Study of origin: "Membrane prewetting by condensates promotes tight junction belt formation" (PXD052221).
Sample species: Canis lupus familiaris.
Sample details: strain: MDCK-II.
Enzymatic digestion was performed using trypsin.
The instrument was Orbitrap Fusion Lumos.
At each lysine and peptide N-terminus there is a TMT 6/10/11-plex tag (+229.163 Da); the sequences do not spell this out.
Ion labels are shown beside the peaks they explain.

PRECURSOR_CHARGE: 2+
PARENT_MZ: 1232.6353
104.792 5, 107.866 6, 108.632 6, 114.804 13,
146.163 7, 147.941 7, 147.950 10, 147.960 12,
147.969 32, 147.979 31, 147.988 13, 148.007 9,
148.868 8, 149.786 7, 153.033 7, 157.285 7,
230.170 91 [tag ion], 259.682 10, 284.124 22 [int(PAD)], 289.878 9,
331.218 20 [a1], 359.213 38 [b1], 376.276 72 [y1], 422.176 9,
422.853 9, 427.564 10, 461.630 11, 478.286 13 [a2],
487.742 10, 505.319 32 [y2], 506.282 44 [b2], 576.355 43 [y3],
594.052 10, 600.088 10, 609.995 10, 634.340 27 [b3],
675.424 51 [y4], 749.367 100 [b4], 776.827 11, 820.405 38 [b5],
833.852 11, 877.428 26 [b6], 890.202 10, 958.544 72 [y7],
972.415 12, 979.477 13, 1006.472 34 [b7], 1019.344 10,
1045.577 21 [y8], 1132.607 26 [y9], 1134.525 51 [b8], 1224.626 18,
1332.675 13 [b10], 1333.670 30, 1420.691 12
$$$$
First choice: EFQDAGEQVVSSPADVAEK (firm)
Intensity explained: 67% | Bonds covered: 15 of 18 | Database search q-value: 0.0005 | Measured neutral mass: 2463.256 Da